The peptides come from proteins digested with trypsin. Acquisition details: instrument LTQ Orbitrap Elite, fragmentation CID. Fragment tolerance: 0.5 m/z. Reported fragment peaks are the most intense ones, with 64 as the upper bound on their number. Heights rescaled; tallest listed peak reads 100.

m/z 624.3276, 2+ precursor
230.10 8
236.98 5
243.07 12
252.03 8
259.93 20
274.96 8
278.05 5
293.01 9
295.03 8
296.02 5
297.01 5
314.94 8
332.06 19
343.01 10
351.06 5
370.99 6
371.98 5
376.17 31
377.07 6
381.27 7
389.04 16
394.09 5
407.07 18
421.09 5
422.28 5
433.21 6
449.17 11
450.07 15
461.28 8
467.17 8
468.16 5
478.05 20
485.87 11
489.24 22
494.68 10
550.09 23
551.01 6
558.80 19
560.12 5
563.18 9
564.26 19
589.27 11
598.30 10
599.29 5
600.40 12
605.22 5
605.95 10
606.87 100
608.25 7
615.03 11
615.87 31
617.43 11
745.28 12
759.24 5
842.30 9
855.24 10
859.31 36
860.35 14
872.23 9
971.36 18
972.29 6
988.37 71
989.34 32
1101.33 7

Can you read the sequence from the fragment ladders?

Precursor m/z = 624.3276, charge = 2+, neutral mass = 1246.641 Da.

Starting from water plus a proton (19.018), the y series reads from the C-terminus:
y2 274.96: +255.94 = maybe K/Q + K/Q
y3 376.17: +101.21 = T
y4 489.24: +113.07 = L/I
y5 617.43: +128.19 = K/Q
y6 745.28: +127.85 = K/Q
y7 859.31: +114.03 = N
y8 988.37: +129.06 = E
From the end of the y ladder to the whole peptide (MH+): 259.28 = perhaps C(+57.02) + V, or K/Q + M (order unknown)

Here is the b series, read from the N-terminus and starting from a proton (1.007):
b2 259.93: +258.92 = perhaps C(+57.02) + V, or K/Q + M (order unknown)
b3 389.04: +129.11 = E
b? 759.24: +370.20 = a gap that this step does not resolve
b? 872.23: +112.99 = L/I
b? 1101.33: +229.10 = perhaps D + N, or K/Q + T (order unknown)
Interval from the last b ion to the full peptide (MH+ less H2O): 128.31 = K/Q

b 1101.33 plus y 274.96 differs from the neutral mass plus two protons by 127.63 = K/Q

So far the sequence reads (258.92 Da)EN(K/Q)(K/Q)LT(K/Q)(K/Q), with masses in place of the unread parts. Mass does not tell L from I, so L stands for either.

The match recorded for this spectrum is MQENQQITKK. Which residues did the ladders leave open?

MQ accounts for the 258.92 gap (calc. 259.099).
Total: 1246.634 Da calculated, 1246.641 Da from the precursor.

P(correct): 99%
Assignments:
| m/z | ion |
|---|---|
| 988.37 | y8 |
| 859.31 | y7 |
| 989.34 | y8 isotope |
| 376.17 | y3 |
| 489.24 | y4 |
| 259.93 | b2 |
| 558.80 | y9^2+ |
| 971.36 | y8-NH3 |
| 389.04 | b3 |
| 860.35 | y7 isotope |
| 243.07 | b2-NH3 |
| 745.28 | y6 |
| 615.03 | precursor-H2O^2+ |
| 617.43 | y5 |
| 485.87 | b4-NH3 or y8-H2O^2+ |
| 494.68 | y8^2+ |
| 855.24 | b7-NH3 |
| 842.30 | y7-NH3 |
| 872.23 | b7 |
| 274.96 | y2 |
| 1101.33 | b9 |
| 377.07 | y3 isotope |
| 370.99 | b3-H2O |
| 972.29 | y8-NH3 isotope |
| 759.24 | b6 |